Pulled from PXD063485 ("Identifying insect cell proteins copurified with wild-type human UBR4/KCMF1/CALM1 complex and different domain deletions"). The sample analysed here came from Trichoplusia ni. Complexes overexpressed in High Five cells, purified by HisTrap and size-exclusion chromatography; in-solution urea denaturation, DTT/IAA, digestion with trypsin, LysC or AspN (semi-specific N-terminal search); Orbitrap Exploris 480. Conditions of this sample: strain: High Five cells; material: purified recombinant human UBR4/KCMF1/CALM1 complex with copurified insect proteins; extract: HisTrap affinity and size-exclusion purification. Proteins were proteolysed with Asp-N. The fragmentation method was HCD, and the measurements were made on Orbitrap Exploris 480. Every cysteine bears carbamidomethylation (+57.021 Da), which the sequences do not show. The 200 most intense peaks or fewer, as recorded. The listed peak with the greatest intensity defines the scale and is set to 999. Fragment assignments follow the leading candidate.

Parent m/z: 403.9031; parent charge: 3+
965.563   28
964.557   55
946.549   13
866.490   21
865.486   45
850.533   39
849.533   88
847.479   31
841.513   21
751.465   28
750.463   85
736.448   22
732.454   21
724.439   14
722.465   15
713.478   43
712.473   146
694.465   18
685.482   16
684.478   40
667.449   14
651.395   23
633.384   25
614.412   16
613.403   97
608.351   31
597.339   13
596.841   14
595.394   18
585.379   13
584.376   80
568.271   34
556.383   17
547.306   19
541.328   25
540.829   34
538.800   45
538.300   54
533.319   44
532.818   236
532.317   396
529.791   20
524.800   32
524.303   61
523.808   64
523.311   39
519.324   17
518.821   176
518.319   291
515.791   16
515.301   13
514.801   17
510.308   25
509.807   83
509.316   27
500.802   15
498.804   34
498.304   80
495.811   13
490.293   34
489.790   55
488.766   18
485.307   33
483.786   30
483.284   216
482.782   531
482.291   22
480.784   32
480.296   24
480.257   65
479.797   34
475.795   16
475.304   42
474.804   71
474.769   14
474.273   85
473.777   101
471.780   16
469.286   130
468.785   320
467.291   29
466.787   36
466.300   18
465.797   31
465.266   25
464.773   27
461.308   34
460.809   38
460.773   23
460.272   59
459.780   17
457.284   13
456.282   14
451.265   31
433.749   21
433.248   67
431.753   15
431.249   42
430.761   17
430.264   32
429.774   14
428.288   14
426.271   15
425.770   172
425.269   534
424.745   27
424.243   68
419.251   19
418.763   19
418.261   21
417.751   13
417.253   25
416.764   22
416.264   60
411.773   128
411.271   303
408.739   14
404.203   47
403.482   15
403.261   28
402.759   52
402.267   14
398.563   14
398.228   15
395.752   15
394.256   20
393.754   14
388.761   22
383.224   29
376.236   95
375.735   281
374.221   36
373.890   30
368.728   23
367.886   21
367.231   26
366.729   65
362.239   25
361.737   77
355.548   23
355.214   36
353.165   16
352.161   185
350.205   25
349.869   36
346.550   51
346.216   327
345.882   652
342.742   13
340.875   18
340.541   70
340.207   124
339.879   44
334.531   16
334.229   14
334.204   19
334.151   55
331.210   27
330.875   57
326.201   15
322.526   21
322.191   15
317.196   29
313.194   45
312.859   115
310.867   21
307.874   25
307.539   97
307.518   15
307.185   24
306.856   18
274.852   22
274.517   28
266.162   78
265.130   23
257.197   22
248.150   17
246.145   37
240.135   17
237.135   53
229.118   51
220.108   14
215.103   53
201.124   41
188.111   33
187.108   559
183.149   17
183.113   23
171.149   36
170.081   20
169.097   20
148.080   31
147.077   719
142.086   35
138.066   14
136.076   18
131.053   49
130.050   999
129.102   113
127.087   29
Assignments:
ion	m/z
y1	147.077
y2	246.145
y7^2+	429.774
y8^2+	498.304
b2	215.103
b3	352.161
b4	480.257
b5	608.351
b6	736.448
b6^2+	368.728
b7	865.486
b7^2+	433.248
b8	964.557
b8^2+	482.782
b9^2+	532.317
y1-NH3	130.050
y2-NH3	229.118
y7-NH3	841.513
y8-NH3^2+	489.790
b3-H2O	334.151
b7-H2O	847.479
b7-H2O^2+	424.243
b8-H2O	946.549
b8-H2O^2+	473.777
b8-NH3^2+	474.273
b9-H2O^2+	523.311
b9-NH3^2+	523.808
a2	187.108
precursor-NH3^3+	398.228
internal-VH	237.135
internal-KK	257.197
internal-HK	266.162
internal-HKK	394.256
internal-KEVV	456.282
internal-KKEV	485.307
y1-NH3 isotope	131.053
y1 isotope	148.080
a2 isotope	188.111
b3 isotope	353.165
precursor-NH3^3+ isotope	398.563
b7-H2O^2+ isotope	424.745
b7^2+ isotope	433.749
b8^2+ isotope	483.284
b8^2+ 2nd isotope	483.786
y8-NH3^2+ isotope	490.293
y8^2+ isotope	498.804
b9^2+ isotope	532.818
b9^2+ 2nd isotope	533.319
b7 isotope	866.490
b8 isotope	965.563
Candidate: DVHKKKEVVQ - near certain, 99%
Molecular formula: C53H92N16O16
Theoretical neutral mass: 1208.6877 Da
Error: -0.2 ppm
Matched intensity: 41%
Bond coverage: 8 of 9
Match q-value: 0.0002
Order not shown by the fragments: D1-V2